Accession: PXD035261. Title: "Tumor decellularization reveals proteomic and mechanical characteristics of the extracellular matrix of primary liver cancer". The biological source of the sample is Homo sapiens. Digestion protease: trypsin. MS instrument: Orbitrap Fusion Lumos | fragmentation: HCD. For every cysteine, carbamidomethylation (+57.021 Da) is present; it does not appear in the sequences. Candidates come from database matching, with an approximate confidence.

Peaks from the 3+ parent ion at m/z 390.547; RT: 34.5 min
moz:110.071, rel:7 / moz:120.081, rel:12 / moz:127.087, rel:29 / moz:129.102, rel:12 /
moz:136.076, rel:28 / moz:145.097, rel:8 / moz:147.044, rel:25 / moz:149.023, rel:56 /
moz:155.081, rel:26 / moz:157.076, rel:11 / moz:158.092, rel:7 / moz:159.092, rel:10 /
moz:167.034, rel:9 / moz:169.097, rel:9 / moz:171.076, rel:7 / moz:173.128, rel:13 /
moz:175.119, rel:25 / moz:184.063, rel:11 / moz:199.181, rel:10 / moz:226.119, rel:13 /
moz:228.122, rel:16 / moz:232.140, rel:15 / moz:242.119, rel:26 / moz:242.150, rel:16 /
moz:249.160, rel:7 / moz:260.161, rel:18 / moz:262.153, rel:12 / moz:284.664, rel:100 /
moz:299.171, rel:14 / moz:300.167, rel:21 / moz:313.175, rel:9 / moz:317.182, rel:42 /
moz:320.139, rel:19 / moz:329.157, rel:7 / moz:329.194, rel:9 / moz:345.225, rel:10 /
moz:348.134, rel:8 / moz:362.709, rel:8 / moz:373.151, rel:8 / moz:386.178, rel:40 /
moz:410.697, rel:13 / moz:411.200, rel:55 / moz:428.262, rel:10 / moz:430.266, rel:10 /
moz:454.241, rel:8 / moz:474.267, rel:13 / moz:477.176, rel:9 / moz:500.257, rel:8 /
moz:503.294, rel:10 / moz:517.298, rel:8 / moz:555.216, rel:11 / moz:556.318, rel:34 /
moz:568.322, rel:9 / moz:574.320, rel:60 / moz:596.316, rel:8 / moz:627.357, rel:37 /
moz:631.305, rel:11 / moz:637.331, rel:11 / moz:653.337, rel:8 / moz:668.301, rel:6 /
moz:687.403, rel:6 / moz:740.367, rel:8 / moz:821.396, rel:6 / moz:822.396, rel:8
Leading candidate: GDRGPIGSIGP[+15.9949]K, 75%
Matched peaks:
ion	m/z
y_6	574.32
y_3	317.18
b_4	386.18
b_5++	242.12
y_2	260.16
y_2-H2O	242.15
y_3-H2O	299.17
y_1-H2O	129.10
y_4	430.27
a_6	568.32
y_5	517.30
b_8	740.37
b_6	596.32
b_7	653.34
b_3	329.16
y_7	687.40